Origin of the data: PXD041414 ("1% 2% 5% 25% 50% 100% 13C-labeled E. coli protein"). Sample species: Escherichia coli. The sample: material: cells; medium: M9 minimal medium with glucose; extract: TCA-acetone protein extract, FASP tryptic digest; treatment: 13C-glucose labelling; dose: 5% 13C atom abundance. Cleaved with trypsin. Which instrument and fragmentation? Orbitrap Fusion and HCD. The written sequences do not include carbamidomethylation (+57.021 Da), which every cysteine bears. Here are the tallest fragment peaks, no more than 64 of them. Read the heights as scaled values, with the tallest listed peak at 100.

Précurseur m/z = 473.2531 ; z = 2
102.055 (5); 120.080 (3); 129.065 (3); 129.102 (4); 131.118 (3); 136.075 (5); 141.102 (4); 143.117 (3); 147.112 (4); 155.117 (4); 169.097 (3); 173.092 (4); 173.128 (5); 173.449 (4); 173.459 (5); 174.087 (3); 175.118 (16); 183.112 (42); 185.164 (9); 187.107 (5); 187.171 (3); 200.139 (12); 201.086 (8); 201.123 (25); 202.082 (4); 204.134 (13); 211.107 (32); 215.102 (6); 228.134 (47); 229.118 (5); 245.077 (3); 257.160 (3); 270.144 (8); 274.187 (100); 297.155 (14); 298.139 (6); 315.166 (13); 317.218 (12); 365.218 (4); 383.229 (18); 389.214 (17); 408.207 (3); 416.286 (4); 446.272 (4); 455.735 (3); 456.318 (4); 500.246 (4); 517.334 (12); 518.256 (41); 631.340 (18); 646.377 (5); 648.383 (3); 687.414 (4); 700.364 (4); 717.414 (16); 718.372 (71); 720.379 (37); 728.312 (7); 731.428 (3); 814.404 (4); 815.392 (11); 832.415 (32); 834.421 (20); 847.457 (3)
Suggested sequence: LNSLEDVR
Chance of being right: 0.99
Other candidates: none
PTMs: none | Elemental formula: C39H68N12O15 | Calculated monoisotopic mass: 944.4927 Da | Share of listed intensity explained: 68% | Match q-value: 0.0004 | Observed mass: 944.492 Da
Marked peaks:
ion	m/z
immonium E	102.055
SL-CO internal	173.128
NS-CO internal	174.087
y1	175.118
SL-H2O internal	183.112
DV-CO internal	187.107
a2	200.139
SL internal	201.123
NS internal	202.082
b2-NH3	211.107
DV internal	215.102
b2	228.134
ED internal	245.077
y2-NH3	257.160
y2	274.187
b3-H2O	297.155
b3-NH3	298.139
b3	315.166
y3	389.214
y4-H2O	500.246
y4	518.256
y5	631.340
y6-H2O	700.364
y6	718.372
y7-H2O	814.404
y7-NH3	815.392
y7	832.415